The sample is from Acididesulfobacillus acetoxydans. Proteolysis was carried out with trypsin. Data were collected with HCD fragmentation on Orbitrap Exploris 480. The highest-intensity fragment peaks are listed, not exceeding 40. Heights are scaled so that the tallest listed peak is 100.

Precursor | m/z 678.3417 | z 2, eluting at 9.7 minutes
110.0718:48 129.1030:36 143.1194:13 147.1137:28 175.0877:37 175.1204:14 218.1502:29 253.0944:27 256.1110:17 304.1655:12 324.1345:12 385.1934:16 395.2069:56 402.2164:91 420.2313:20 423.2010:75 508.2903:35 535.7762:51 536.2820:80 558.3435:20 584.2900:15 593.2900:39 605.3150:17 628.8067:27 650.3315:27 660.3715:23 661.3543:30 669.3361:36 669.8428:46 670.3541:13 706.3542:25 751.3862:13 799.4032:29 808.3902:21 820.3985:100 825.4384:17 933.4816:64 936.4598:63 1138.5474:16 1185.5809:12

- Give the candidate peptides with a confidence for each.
  VADHINTGQW[Oxidation]AK
Estimated confidence: very likely, 90%
Other candidates: nothing close

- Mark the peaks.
  imm(H) at 110.0718; y1-H2O+ at 129.1030; a2+ at 143.1194; y1+ at 147.1137; y2+ at 218.1502; internal DH at 253.0944; internal ADH at 324.1345; a4+ at 395.2069; y3-H2O+ at 402.2164; y3+ at 420.2313; b4+ at 423.2010; a5+ at 508.2903; y9++ at 535.7762; b5+ at 536.2820; y10-H2O++ at 584.2900; y10++ at 593.2900; y5+ at 605.3150; y11++ at 628.8067; b6+ at 650.3315; parent-H2O++ at 669.3361; parent-NH3++ at 669.8428; y6+ at 706.3542; b7+ at 751.3862; b8+ at 808.3902; y7+ at 820.3985; y8+ at 933.4816; b9+ at 936.4598; b10+ at 1138.5474; y10+ at 1185.5809

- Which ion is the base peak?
  m/z 820.3985 corresponds to y7+, i.e. the last 7 residues (NTGQWAK), charge 1+.

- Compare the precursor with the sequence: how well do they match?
  The error is +4.3 ppm, given a calculated m/z of 678.3388.